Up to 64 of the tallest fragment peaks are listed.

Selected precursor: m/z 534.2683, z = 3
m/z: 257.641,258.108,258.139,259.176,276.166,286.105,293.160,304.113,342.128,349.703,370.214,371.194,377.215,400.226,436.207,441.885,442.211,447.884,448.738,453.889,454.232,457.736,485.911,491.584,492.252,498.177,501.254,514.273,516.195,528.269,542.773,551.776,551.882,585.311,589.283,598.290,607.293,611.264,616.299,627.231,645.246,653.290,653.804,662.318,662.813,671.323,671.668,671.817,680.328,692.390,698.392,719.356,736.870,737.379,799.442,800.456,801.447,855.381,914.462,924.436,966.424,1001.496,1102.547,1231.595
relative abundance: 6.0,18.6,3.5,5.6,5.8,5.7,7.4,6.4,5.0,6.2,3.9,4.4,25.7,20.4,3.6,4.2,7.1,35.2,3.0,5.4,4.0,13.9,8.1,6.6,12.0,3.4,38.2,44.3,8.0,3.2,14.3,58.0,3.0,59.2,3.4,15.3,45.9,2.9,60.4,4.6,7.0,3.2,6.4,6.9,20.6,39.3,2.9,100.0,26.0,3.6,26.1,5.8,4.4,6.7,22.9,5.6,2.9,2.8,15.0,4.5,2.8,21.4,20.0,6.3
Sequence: GALQETSDTLAHTTR
Chance of being right: 99%
PTMs: none
Elemental formula: C65H109N21O26
Calculated monoisotopic mass: 1599.7853 Da
Precursor mass error: -1.4 ppm
Share of listed intensity explained: 79%
From protein: Adventurous-gliding motility protein Z (aglZ, Q1D823)
Position in protein: 808-822
Species: Myxococcus xanthus
Measured neutral mass: 1599.783 Da
Stretches of unproven order: G1-A2, T14-R15
Annotated peaks:
ion	m/z
y12-17(2+)	671.817
y11(2+)	616.299
y5	585.311
y10(2+)	551.776
y11-18(2+)	607.293
y4	514.273
y12-18(2+)	671.323
y9(2+)	501.254
y6	698.392
y12(2+)	680.328
y3	377.215
y7	799.442
y9	1001.496
y7(2+)	400.226
y10	1102.547
internal QE	258.108
y8	914.462
y10-18(2+)	542.773
y8(2+)	457.736
y9-18(2+)	492.252
y5(2+)	293.160
y13(3+)	491.584
internal TSD	304.113
y11	1231.595
y6(2+)	349.703
y4(2+)	257.641
y2	276.166
internal TSD-18	286.105
y12(3+)	453.889
y13(2+)	736.870
internal LQE	371.194
b4	370.214
p-18(3+)	528.269
y8-18(2+)	448.738

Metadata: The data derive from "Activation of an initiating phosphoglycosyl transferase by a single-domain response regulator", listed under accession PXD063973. The sample originates from Myxococcus xanthus DK 1622. Conditions of this sample: strain: DK1622 background; material: cells. Peptides were produced with trypsin as the protease. Acquired on Orbitrap Exploris 480 with HCD.